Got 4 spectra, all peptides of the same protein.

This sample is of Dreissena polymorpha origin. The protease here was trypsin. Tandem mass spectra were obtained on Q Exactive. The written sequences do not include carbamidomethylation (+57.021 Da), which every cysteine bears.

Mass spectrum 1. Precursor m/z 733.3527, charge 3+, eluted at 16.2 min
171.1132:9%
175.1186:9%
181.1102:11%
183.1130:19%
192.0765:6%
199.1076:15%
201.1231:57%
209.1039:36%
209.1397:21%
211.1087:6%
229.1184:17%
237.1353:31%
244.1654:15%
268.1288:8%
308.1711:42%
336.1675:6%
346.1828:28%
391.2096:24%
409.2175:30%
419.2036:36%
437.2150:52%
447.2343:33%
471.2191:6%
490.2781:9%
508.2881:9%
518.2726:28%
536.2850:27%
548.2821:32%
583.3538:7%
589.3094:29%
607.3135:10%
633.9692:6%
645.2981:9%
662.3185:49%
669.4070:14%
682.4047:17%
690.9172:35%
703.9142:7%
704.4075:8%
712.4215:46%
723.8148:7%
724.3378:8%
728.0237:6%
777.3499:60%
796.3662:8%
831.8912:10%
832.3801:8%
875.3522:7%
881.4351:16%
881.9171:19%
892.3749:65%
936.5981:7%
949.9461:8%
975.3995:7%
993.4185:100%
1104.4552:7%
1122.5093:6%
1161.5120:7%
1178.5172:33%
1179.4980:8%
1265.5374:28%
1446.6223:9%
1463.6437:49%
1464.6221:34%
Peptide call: EVAHVAKPTSGQTDDNTTGNR (near certain)
Interpreted peaks:
175.1186 y1
346.1828 y3
447.2343 y4
548.2821 y5
662.3185 y6
777.3499 y7
892.3749 y8
993.4185 y9
1178.5172 y11
1265.5374 y12
1463.6437 y14
796.3662 y15++
831.8912 y16++
881.4351 y17++
949.9461 y18++
229.1184 b2
437.2150 b4
536.2850 b5
607.3135 b6
645.2981 y6-NH3
875.3522 y8-NH3
975.3995 y9-H2O
1104.4552 y10-NH3
1446.6223 y14-NH3
723.8148 y14-NH3++
211.1087 b2-H2O
419.2036 b4-H2O
518.2726 b5-H2O
589.3094 b6-H2O
201.1231 a2
409.2175 a4
508.2881 a5
171.1132 int. VA
181.1102 int. AH-CO
199.1076 int. PT
209.1039 int. AH
209.1397 int. HV-CO
237.1353 int. HV
308.1711 int. VAH
471.2191 int. PTSGQ

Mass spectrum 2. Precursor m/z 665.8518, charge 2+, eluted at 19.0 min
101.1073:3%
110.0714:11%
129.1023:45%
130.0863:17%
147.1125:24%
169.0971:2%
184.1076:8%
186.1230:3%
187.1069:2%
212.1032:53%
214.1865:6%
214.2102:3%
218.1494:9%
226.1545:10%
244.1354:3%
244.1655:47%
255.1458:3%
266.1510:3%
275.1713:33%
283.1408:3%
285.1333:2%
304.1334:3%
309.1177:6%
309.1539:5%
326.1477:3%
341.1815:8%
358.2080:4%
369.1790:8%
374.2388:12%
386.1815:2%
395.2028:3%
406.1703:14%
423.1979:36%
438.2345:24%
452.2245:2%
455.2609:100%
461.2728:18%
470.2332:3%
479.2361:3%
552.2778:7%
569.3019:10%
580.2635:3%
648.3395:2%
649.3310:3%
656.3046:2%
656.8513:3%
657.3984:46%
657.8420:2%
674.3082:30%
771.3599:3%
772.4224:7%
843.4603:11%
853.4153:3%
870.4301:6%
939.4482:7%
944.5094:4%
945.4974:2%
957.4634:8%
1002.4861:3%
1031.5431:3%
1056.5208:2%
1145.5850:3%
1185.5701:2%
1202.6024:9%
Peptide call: KGNSTADPVSVGAK (near certain)
Interpreted peaks:
147.1125 y1
218.1494 y2
275.1713 y3
374.2388 y4
461.2728 y5
657.3984 y7
772.4224 y8
843.4603 y9
944.5094 y10
1031.5431 y11
1145.5850 y12
1202.6024 y13
186.1230 b2
674.3082 b7
771.3599 b8
386.1815 b8++
870.4301 b9
957.4634 b10
479.2361 b10++
1056.5208 b11
129.1023 y1-H2O
130.0863 y1-NH3
1185.5701 y13-NH3
169.0971 b2-NH3
283.1408 b3-NH3
470.2332 b5-H2O
656.3046 b7-H2O
853.4153 b9-NH3
939.4482 b10-H2O
101.1073 a1
656.8513 parent-H2O++

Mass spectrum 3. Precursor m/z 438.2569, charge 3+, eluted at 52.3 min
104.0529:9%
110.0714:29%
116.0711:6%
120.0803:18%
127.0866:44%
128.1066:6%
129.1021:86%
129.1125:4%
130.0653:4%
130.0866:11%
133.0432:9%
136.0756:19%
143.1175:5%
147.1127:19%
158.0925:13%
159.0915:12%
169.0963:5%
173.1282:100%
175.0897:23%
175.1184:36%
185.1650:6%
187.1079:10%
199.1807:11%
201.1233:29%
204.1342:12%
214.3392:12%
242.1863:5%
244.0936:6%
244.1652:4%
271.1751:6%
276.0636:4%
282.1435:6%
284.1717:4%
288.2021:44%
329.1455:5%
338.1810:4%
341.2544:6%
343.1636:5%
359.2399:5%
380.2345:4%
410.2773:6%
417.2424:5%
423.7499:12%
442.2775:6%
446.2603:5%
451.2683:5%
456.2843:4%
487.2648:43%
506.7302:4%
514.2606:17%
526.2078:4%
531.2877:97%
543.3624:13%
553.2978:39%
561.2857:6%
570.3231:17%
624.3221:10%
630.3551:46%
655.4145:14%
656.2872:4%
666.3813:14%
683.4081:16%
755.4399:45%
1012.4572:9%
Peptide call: KIVDNIVNEIR (near certain)
Interpreted peaks:
175.1184 y1
288.2021 y2
417.2424 y3
531.2877 y4
630.3551 y5
242.1863 b2
341.2544 b3
456.2843 b4
570.3231 b5
683.4081 b6
158.0925 y1-NH3
271.1751 y2-NH3
514.2606 y4-NH3
553.2978 b5-NH3
666.3813 b6-NH3
655.4145 a6
329.1455 int. VDN
129.1125 R immonium

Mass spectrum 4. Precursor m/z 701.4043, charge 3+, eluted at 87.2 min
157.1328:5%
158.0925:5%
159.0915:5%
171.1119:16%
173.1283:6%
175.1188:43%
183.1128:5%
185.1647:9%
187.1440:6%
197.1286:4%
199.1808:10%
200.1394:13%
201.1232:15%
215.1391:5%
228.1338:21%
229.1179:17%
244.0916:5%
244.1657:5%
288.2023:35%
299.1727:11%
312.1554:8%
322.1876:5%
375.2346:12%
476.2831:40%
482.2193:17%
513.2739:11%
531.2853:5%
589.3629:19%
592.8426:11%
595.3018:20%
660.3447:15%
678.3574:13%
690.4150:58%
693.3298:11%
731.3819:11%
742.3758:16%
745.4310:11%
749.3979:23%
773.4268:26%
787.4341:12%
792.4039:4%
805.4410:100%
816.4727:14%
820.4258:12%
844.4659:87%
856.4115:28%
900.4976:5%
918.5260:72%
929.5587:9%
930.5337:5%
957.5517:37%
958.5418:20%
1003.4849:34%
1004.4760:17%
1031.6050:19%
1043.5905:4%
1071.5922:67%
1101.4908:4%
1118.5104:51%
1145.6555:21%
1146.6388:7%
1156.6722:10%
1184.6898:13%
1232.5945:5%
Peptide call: IRNEFLALNLLDTITSLR (near certain)
Interpreted peaks:
175.1188 y1
288.2023 y2
375.2346 y3
476.2831 y4
589.3629 y5
690.4150 y6
805.4410 y7
918.5260 y8
1031.6050 y9
1145.6555 y10
513.2739 b4
660.3447 b5
773.4268 b6
844.4659 b7
957.5517 b8
1071.5922 b9
1184.6898 b10
592.8426 b10++
158.0925 y1-NH3
787.4341 y7-H2O
745.4310 a6
816.4727 a7
929.5587 a8
173.1283 int. SL-CO
183.1128 int. SL-H2O
187.1440 int. TI-CO
197.1286 int. TI-H2O
200.1394 int. LN-CO
201.1232 int. SL
215.1391 int. TI
228.1338 int. LN
229.1179 int. LD
244.0916 int. NE
299.1727 int. ALN

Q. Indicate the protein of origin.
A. Inverted formin-2 (DPMN_113086, A0A9D4QQH9).

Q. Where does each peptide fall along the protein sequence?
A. IRNEFLALNLLDTITSLR (463-480), EVAHVAKPTSGQTDDNTTGNR (764-784), KIVDNIVNEIR (1127-1137), KGNSTADPVSVGAK (1149-1162).

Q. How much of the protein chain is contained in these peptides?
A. 64 of the 1162 residues, or 6%.